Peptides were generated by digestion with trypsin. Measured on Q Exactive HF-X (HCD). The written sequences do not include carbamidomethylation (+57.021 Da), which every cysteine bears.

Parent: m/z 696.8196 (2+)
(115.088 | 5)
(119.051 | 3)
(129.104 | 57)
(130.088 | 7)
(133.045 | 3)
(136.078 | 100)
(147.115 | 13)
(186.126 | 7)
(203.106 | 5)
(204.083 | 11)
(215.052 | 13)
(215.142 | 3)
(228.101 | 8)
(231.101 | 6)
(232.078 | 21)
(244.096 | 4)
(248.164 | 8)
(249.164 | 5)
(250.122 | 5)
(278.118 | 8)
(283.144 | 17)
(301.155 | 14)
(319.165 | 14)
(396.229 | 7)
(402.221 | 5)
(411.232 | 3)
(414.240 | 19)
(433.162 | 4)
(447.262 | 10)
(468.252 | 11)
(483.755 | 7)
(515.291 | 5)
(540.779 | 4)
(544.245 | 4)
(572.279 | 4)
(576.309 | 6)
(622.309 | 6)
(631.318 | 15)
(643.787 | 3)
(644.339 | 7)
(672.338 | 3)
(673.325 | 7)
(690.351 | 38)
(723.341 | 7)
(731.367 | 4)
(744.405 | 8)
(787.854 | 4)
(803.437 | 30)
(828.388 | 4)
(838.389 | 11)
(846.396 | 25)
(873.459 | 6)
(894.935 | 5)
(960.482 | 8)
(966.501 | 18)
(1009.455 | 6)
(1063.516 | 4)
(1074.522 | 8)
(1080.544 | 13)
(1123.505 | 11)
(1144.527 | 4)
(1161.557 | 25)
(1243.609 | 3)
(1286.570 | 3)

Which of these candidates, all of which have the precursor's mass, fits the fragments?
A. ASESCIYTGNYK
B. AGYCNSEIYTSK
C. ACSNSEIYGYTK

It is C, ACSNSEIYGYTK. Counting the matched b and y ions gives 1 for A, 1 for B and 9 for C.

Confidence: 99%
Ions assigned:
129.104,y1-H2O
130.088,y1-NH3
133.045,C(cam) immonium
136.078,Y immonium
147.115,y1
204.083,a2
232.078,b2
248.164,y2
411.232,y3
468.252,y4
572.279,y10-H2O²⁺
631.318,y5
744.405,y6
960.482,y8
1074.522,y9
1144.527,y10-NH3
1161.557,y10
Probably mixed in: DGKITESDYNYINEKGDK, charge 3, m/z 697.01; its peaks: b3 301.155, y3 319.165, b4 414.240, y4 447.262, b5 515.291, y5 576.309, b6 644.339, y6 690.351, b7 731.367, y7 803.437, b8 846.396, y8 966.501, b9 1009.455, y9 1080.544, b10 1123.505, y10 1243.609, b11 1286.570